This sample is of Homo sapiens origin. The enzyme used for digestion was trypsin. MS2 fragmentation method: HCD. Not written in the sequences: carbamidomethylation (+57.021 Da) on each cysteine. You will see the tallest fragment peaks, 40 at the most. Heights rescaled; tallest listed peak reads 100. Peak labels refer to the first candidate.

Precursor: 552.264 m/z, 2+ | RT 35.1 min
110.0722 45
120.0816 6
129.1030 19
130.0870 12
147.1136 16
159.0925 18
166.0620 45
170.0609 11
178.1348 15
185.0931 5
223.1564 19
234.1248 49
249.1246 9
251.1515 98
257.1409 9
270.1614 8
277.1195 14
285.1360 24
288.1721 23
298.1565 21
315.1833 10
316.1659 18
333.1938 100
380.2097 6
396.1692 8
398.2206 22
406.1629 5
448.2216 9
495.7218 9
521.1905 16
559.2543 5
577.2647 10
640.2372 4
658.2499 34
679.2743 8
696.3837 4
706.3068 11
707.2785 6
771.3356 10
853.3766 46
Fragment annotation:
147.1136: y1 +K
333.1938: y2 +W
448.2216: y3 +D
577.2647: y4 +E
706.3068: y5 +Q[Deamidated]
853.3766: y6 +F
495.7218: y7++ +H
251.1515: b2 +IH
398.2206: b3 +F
771.3356: b6 +Q[Deamidated]ED
129.1030: y1-H2O
130.0870: y1-NH3
315.1833: y2-H2O
316.1659: y2-NH3
559.2543: y4-H2O
380.2097: b3-H2O
223.1564: a2
249.1246: FQ[Deamidated]-CO internal
257.1409: HF-CO internal
277.1195: FQ[Deamidated] internal
285.1360: HF internal
406.1629: FQ[Deamidated]E internal
521.1905: FQ[Deamidated]ED internal
110.0722: immonium H
120.0816: immonium F
159.0925: immonium W
First choice: IHFQ[Deamidated]EDWK, probability 99%
Modified residues: deamidation on Q4
Share of listed intensity explained: 70%
Protein match: Phospholipase B1, membrane-associated (PLB1, Q6P1J6)
Residues: 497-504
Residues whose order the peaks leave open: none